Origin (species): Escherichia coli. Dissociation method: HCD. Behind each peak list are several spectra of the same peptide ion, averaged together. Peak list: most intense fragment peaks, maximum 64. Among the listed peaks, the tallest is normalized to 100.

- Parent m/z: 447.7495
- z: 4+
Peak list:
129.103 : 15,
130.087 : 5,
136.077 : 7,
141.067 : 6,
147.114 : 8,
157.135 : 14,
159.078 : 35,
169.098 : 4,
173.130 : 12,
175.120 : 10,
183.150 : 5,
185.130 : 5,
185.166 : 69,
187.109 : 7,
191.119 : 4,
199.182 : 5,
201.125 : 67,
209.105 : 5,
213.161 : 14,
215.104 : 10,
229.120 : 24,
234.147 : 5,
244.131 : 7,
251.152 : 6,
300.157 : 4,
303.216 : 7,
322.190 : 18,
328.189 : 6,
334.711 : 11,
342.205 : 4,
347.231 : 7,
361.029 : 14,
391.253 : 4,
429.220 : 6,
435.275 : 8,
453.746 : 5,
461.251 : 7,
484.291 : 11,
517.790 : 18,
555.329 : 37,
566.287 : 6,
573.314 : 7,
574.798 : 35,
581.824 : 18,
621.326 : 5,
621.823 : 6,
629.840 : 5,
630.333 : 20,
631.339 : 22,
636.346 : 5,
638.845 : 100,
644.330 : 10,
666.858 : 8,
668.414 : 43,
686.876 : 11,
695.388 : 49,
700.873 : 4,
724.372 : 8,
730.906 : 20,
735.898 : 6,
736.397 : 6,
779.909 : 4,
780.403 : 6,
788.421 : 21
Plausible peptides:
  LVDAINQLREGFERK, 99%
Elemental formula: C78H130N24O24; Theoretical neutral mass: 1786.9690 Da; Bond coverage: 10 of 14; From protein: Aspartate ammonia-lyase (aspA, P0AC38); Protein positions: 163-177
Peak annotations: y1 (147.114), y2 (303.216), y5 (636.346), y7^2 (461.251), y8^2 (517.790), y9^2 (581.824), y10^2 (638.845), y11^2 (695.388), y12^2 (730.906), y13^2 (788.421), b2 (213.161), b3 (328.189), y1-18 (129.103), y1-17 (130.087), y9-17^2 (573.314), y10-18^2 (629.840), y10-17^2 (630.333), y11-17^2 (686.876), y13-17^2 (779.909), b7-18 (736.397), a2 (185.166), internal-AI-28 (157.135), internal-AI (185.130), internal-VD-28 (187.109), internal-VD (215.104), internal-DAI (300.157), y13-17^2 13C (780.403)